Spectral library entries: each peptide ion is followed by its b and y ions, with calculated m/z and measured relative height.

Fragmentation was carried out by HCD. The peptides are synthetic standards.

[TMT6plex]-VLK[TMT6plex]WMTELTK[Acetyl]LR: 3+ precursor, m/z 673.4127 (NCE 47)
175.119(84%) y1
288.203(11%) y2
329.239(100%) b1
400.294(34%) b3++
442.323(50%) b2
458.309(8%) y3
493.334(21%) b4++
558.854(19%) b5++
559.356(22%) y4
609.378(20%) b6++
672.440(27%) y5
673.899(43%) b7++
730.441(10%) b8++
788.958(7%) y10++
801.483(12%) y6
845.500(7%) y11++
902.531(24%) y7
1033.571(18%) y8
1219.650(14%) y9

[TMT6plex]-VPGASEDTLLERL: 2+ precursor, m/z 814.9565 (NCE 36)
288.203(12%) y2
329.239(100%) b1
417.246(2%) y3
426.291(1%) b2
483.313(1%) b3
530.330(2%) y4
554.350(2%) b4
643.414(2%) y5
650.841(3%) y12++
744.461(16%) y6
749.409(2%) b12++
770.425(1%) b6
859.488(3%) y7
885.452(4%) b7
986.499(2%) b8
1075.563(2%) y9
1099.583(2%) b9
1146.600(1%) y10
1203.622(3%) y11
1300.674(30%) y12

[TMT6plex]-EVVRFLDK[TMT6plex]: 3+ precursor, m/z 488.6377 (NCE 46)
357.229(23%) b4++
359.213(85%) b1
376.276(69%) y1
430.763(4%) b5++
454.282(2%) y5++
458.281(100%) b2
487.305(4%) b6++
491.303(44%) y2
503.816(2%) y6++
544.819(14%) b7++
553.350(7%) y7++
557.350(37%) b3
604.387(22%) y3
751.455(16%) y4
860.519(4%) b5

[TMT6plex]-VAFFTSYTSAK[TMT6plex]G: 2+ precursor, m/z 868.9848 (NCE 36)
329.239(100%) b1
400.276(91%) b2
433.297(35%) y2
504.334(23%) y3
547.344(62%) b3
591.366(30%) y4
692.414(27%) y5
694.413(29%) b4
795.460(17%) b5
831.469(9%) b11++
855.477(19%) y6
882.492(13%) b6
942.509(21%) y7
1043.557(20%) y8
1045.556(9%) b7
1146.603(7%) b8
1190.625(16%) y9
1233.635(4%) b9
1304.672(3%) b10
1337.694(11%) y10
1408.731(15%) y11